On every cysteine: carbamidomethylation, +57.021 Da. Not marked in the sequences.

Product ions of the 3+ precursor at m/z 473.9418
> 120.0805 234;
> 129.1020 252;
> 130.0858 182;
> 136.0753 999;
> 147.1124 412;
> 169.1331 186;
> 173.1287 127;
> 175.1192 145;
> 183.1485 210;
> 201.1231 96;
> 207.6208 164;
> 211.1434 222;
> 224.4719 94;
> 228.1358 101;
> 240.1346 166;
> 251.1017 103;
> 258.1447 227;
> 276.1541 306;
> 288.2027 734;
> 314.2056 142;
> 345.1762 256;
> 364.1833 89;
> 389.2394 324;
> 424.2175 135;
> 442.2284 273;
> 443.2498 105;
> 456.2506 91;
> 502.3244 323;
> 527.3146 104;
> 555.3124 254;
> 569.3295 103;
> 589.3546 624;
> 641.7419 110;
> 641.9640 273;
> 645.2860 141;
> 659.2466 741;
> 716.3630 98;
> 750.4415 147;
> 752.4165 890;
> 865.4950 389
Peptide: VSASPLLYSLLEK
Conf.: 0.99
Modifications: none
Elemental formula: C66H110N14O20
Matched intensity: 68%
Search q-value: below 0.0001
Neutral mass: 1418.804 Da
Stretches of unproven order: V1-A3
Peak labels:
> 120.0805 234 none;
> 129.1020 252 y1-H2O;
> 130.0858 182 y1-NH3;
> 136.0753 999 Imm-Y;
> 147.1124 412 y1;
> 169.1331 186 none;
> 173.1287 127 int(SL-CO);
> 175.1192 145 none;
> 183.1485 210 int(PL-CO);
> 201.1231 96 int(SL);
> 207.6208 164 none;
> 211.1434 222 int(PL);
> 224.4719 94 none;
> 228.1358 101 none;
> 240.1346 166 b3-H2O;
> 251.1017 103 int(YS);
> 258.1447 227 b3;
> 276.1541 306 y2;
> 288.2027 734 none;
> 314.2056 142 int(SLL);
> 345.1762 256 b4;
> 364.1833 89 int(LYS);
> 389.2394 324 y3;
> 424.2175 135 b5-H2O;
> 442.2284 273 b5;
> 443.2498 105 int(SLLE);
> 456.2506 91 none;
> 502.3244 323 y4;
> 527.3146 104 a6;
> 555.3124 254 b6;
> 569.3295 103 none;
> 589.3546 624 y5;
> 641.7419 110 none;
> 641.9640 273 none;
> 645.2860 141 none;
> 659.2466 741 none;
> 716.3630 98 none;
> 750.4415 147 none;
> 752.4165 890 y6;
> 865.4950 389 y7

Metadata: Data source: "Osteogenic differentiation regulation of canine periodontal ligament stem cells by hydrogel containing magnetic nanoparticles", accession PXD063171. The material is from Canis lupus lupus. The sample: material: periodontal ligament stem cells. Peptides were produced with trypsin as the protease. Data were collected on Q Exactive.